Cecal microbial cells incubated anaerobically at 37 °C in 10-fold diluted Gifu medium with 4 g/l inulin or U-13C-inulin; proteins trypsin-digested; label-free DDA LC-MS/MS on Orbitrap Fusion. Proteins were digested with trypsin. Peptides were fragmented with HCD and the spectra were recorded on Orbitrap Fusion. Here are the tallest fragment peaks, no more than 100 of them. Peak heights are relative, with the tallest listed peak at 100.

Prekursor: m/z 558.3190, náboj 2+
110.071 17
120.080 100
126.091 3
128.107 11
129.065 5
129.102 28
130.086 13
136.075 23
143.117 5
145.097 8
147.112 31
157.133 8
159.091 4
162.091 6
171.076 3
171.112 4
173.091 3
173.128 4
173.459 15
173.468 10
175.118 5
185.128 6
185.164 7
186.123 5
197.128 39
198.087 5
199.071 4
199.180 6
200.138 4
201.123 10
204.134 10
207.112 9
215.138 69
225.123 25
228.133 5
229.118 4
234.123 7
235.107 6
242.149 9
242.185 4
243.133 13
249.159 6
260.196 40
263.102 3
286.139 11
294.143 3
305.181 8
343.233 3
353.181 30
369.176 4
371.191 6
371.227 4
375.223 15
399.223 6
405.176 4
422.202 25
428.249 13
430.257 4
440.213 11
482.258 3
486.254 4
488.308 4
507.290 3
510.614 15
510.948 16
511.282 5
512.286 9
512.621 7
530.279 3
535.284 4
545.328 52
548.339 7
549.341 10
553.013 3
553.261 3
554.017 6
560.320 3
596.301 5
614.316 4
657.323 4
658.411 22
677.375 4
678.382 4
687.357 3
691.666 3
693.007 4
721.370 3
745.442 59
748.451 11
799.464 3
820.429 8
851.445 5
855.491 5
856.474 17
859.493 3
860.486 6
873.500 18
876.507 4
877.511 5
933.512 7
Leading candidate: ELQSLGLDIK
How sure: 80%
Other candidates: ELQSIGLDIK (confidence 15%)
Mass alone cannot separate the I and L versions.
Measured neutral mass: 1114.623 Da
Peak identities (best match): y1-H2O+ = 129.102, y1-NH3+ = 130.086, y1+ = 147.112, a2+ = 215.138, b2-H2O+ = 225.123, y2-H2O+ = 242.185, b2+ = 243.133, y2+ = 260.196, internal GLD = 286.139, b3-H2O+ = 353.181, b3+ = 371.191, internal SLGL = 371.227, y3+ = 375.223, internal LGLD = 399.223, y8-H2O++ = 428.249, b4-H2O+ = 440.213, y4+ = 488.308, y5+ = 545.328, y6+ = 658.411, y7+ = 745.442, y8-H2O+ = 855.491, y8-NH3+ = 856.474, y8+ = 873.500